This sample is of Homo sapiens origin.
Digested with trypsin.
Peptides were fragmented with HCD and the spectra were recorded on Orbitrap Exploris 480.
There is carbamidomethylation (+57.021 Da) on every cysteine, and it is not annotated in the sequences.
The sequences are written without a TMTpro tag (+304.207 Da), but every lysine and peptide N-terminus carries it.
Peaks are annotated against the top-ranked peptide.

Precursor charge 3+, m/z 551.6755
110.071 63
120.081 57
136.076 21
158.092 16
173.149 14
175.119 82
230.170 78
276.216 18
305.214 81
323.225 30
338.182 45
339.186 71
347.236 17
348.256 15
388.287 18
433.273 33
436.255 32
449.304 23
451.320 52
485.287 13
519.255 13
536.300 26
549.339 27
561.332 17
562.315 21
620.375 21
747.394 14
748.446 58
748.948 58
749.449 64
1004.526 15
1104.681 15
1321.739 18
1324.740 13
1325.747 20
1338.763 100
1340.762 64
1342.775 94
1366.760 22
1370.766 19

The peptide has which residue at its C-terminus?
R = arginine.

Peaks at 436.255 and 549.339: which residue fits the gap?
The spacing of 113.084 matches leucine or isoleucine (L/I), whose residue mass is 113.084.

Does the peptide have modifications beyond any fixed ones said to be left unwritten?
No reportable modification.

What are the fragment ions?
175.119 y1+, 305.214 cleaved tag, 436.255 b1+, 549.339 b2+, 620.375 b3+, 158.092 y1-NH3+, 1104.681 y7+

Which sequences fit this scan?
* MLAQQAVKR (prob. 99%)

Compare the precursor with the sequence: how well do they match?
Since the calculated m/z is 551.6757, the error works out to -0.4 ppm.

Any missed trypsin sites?
After K8; 1 in total.

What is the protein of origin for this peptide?
Dolichyl-diphosphooligosaccharide--protein glycosyltransferase subunit 2 (RPN2, P04844), residues 620 to 628.